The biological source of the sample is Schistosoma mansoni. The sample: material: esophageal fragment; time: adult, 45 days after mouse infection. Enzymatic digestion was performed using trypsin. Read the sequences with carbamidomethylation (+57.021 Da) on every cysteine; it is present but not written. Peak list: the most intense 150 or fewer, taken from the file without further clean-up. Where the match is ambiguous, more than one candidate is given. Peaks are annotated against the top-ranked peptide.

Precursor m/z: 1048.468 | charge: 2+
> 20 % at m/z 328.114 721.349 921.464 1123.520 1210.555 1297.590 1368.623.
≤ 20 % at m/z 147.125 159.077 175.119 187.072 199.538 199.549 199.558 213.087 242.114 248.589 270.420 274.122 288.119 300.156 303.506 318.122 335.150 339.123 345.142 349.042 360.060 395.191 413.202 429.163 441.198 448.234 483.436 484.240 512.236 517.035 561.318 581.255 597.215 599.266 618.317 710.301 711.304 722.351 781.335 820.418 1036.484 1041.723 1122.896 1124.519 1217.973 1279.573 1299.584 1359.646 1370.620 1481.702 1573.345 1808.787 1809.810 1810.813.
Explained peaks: [(159.077, "a2"), (175.119, "y1"), (187.072, "b2"), (213.087, "internal-PD"), (274.122, "internal-CI"), (288.119, "b3"), (300.156, "internal-DLA"), (318.122, "y2-NH3"), (328.114, "internal-PDD"), (335.150, "y2"), (429.163, "internal-TPDD"), (441.198, "internal-PDDL"), (448.234, "y3"), (512.236, "internal-PDDLA"), (561.318, "y4"), (597.215, "b6-H2O"), (599.266, "internal-PDDLAS"), (710.301, "b7-H2O"), (711.304, "b7-H2O M+1"), (721.349, "y5"), (722.351, "y5 M+1"), (781.335, "b8-H2O"), (820.418, "y6"), (921.464, "y7"), (1036.484, "y8"), (1123.520, "y9"), (1124.519, "y9 M+1"), (1210.555, "y10"), (1279.573, "y11-H2O"), (1297.590, "y11"), (1368.623, "y12"), (1481.702, "y13")]
Best match: DATPDDLASSSDTVCIICR
Probability correct: 0.99
Other contenders: none found
Mods: only the fixed ones
Calculated monoisotopic mass: 2094.9198 Da
Matched intensity: 82%
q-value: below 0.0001
Taxon: Schistosoma mansoni
Neutral mass: 2094.921 Da
Order taken from the database: D1-A2, P4-D6